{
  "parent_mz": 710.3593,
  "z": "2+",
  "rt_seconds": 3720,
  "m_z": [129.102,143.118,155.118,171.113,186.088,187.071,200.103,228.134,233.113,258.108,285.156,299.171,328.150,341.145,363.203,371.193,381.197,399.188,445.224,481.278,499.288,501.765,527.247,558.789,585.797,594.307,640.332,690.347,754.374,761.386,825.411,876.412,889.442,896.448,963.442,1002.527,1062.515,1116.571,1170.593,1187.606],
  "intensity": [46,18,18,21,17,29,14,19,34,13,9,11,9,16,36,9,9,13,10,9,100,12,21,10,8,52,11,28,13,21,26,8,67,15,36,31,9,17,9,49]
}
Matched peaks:
- AV-28 internal, 143.118
- AV internal, 171.113
- NA internal, 186.088
- AQ internal, 200.103
- LN internal, 228.134
- y(2), 233.113
- NAV internal, 285.156
- LNA internal, 299.171
- PTE internal, 328.150
- b(3), 363.203
- b(7)^2, 381.197
- APTE internal, 399.188
- b(8)^2, 445.224
- b(9)^2, 501.765
- PTEAQ internal, 527.247
- b(10)^2, 558.789
- b(11)-17^2, 585.797
- b(11)^2, 594.307
- PTEAQL internal, 640.332
- b(6), 690.347
- b(7), 761.386
- b(8), 889.442
- b(9), 1002.527
- b(10), 1116.571
- b(11), 1187.606
ID: KYAPTEAQLNAVD
Certainty: very high
Mods: none
Calculated monoisotopic mass: 1418.7042 Da
Explained intensity: 61%
Protein: X-ray repair cross-complementing protein 5 (XRCC5, P13010)
Residues: 443-455
Species: Homo sapiens
Precursor neutral mass: 1418.704 Da
Order not shown by the fragments: K1-A3, P4-E6, V12-D13

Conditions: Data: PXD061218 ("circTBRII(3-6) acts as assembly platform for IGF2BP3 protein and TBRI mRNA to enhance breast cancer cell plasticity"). Sampled organism(s): Homo sapiens. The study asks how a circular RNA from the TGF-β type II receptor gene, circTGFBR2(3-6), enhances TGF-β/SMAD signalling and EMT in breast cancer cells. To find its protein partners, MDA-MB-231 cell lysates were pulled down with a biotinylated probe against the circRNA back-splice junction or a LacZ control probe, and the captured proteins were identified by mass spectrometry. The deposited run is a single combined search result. Conditions of this sample: strain: MDA-MB-231; material: cell lysate; extract: RNA pull-down with biotinylated antisense probe, on-bead tryptic digest. Digest: trypsin. Which instrument and fragmentation? Orbitrap Exploris 480 and HCD.